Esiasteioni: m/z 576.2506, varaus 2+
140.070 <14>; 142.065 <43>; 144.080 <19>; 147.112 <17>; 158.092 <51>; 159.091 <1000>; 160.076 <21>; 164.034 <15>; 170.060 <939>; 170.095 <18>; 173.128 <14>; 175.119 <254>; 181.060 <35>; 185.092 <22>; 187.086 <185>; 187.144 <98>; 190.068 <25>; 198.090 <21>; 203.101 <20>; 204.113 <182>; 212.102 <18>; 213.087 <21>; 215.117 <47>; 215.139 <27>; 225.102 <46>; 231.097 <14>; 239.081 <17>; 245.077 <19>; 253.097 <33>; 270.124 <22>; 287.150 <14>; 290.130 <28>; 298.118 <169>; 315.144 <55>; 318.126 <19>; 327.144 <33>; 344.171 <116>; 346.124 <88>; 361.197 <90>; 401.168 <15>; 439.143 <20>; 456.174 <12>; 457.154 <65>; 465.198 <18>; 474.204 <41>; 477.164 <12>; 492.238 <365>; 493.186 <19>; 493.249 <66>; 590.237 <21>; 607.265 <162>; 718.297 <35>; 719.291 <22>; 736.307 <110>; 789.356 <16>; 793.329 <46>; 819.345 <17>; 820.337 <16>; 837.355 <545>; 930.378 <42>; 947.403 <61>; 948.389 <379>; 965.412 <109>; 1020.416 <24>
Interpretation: WQTEDMWR
Estimated confidence: 99%
Other candidates: n/a
Mods: none
Elemental formula: C51H70N14O15S
Theoretical neutral mass: 1150.4866 Da
Mass error: +0.1 ppm
Share of listed intensity explained: 62%
Bond coverage: 7 of 7
Neutral mass: 1150.487 Da
Labelled peaks: y1-NH3 (158.092), imm(W) (159.091), y1 (175.119), internal TE-CO (203.101), internal TE-H2O (213.087), internal TE (231.097), internal ED (245.077), a2 (287.150), internal MW-CO (290.130), b2-NH3 (298.118), b2 (315.144), internal MW (318.126), y2-NH3 (344.171), internal TED (346.124), y2 (361.197), y7-H2O(2+) (474.204), internal TEDM (477.164), y3 (492.238), y4-NH3 (590.237), y4 (607.265), y5-H2O (718.297), y5 (736.307), y6-H2O (819.345), y6 (837.355), y7-H2O (947.403), y7-NH3 (948.389), y7 (965.412)

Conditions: Source organism: Equus caballus. The protein sample was treated with trypsin for digestion. Fragmentation by HCD.